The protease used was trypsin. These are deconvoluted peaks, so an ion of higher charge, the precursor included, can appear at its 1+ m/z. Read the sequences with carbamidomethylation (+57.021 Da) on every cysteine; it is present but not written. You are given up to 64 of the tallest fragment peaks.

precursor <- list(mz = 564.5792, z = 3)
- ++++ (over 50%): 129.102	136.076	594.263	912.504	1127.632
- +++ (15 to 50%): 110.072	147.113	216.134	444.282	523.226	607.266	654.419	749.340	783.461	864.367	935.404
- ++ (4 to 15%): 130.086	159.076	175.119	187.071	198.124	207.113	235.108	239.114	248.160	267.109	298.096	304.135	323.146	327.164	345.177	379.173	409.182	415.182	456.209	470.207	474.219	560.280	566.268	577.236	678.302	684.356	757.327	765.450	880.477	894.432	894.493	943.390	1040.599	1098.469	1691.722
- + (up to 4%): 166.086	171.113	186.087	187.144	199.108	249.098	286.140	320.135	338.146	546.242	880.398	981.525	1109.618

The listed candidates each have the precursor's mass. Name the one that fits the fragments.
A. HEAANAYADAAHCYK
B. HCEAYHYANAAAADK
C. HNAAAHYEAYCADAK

It's A: HEAANAYADAAHCYK. The matched b and y ions number 16 for A, 3 for B and 2 for C.

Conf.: 0.99
Fragment assignments: 110.072 immonium H, 129.102 y1-H2O, 130.086 y1-NH3, 136.076 immonium Y, 147.113 y1, 159.076 int AD-CO, 186.087 int AN, 187.071 int AD, 207.113 int AY-CO, 235.108 int AY, 239.114 a2, 249.098 b2-H2O, 267.109 b2, 298.096 int HC, 304.135 y4^2, 320.135 b3-H2O, 338.146 b3, 409.182 b4, 470.207 y3, 523.226 b5, 566.268 a6, 577.236 b6-NH3, 594.263 b6, 607.266 y4, 678.302 y5, 749.340 y6, 757.327 b7, 864.367 y7, 935.404 y8, 943.390 b9, 1098.469 y9, 1691.722 p